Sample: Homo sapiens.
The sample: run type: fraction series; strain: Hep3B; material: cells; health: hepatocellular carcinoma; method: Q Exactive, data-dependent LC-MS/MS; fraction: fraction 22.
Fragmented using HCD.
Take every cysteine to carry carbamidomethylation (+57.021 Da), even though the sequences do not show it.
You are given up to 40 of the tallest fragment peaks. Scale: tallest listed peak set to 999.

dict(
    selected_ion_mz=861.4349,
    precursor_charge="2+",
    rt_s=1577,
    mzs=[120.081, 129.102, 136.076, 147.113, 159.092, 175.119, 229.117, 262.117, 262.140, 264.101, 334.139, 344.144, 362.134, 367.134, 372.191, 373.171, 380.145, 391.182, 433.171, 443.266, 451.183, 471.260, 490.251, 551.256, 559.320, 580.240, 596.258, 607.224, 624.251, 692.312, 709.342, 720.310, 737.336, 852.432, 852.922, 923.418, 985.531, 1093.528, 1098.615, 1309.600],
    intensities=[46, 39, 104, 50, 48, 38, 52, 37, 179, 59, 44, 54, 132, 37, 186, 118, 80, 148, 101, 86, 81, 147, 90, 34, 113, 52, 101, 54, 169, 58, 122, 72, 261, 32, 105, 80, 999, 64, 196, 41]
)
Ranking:
1) WADNHLPLTDAELAR | 0.90
Elemental formula: C76H116N22O24
Precursor error: +1.1 ppm
Explained intensity: 55%
Backbone bonds with an ion: 4 of 14
Taxon: Homo sapiens
Observed mass: 1720.855 Da
Residues the ladder does not order: W1-H5, P7-D10, A11-A14
Annotation:
- 159.092: immonium W
- 175.119: y1
- 367.134: internal DNH
- 471.260: y4-NH3
- 559.320: y5
- 596.258: a5
- 607.224: b5-NH3
- 624.251: b5
- 709.342: a6
- 720.310: b6-NH3
- 737.336: b6
- 852.432: prec-H2O 2+
- 852.922: prec-NH3 2+
- 985.531: y9
- 1098.615: y10